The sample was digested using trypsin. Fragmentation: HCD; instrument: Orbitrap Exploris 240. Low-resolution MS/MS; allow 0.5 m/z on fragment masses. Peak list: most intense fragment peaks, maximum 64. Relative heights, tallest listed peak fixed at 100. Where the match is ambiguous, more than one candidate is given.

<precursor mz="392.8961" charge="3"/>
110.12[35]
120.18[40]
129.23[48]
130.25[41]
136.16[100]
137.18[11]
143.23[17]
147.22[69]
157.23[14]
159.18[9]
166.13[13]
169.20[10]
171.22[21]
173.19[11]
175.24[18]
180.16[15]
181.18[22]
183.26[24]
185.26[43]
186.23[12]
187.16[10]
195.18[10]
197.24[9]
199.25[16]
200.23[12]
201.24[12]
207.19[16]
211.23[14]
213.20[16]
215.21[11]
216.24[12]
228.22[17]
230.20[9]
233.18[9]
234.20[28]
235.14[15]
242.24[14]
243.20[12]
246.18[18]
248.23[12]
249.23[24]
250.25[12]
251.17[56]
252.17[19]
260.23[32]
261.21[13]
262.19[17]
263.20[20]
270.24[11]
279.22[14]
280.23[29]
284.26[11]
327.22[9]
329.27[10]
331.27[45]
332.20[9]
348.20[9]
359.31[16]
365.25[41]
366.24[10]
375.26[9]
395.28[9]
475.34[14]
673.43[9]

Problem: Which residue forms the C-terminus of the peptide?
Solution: That is lysine (K).

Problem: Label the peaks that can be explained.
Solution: y1 +K (147.22); y2 +I (260.23); y3 +V (359.31); b2 +LH (251.17); b3 +N (365.25); b3²⁺ (183.26); y1-H2O (129.23); y2-H2O (242.24); b2-H2O (233.18); b3-NH3 (348.20); imm H (110.12); b3+i (366.24)

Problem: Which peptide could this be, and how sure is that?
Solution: LHNPDAAVVIK
Confidence: fairly high

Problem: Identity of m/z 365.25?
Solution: That peak, m/z 365.25, is b3: the first 3 residues (LHN), charge 1+.

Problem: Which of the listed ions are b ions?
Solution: b2 and b3.

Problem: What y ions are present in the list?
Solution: y1, y2 and y3.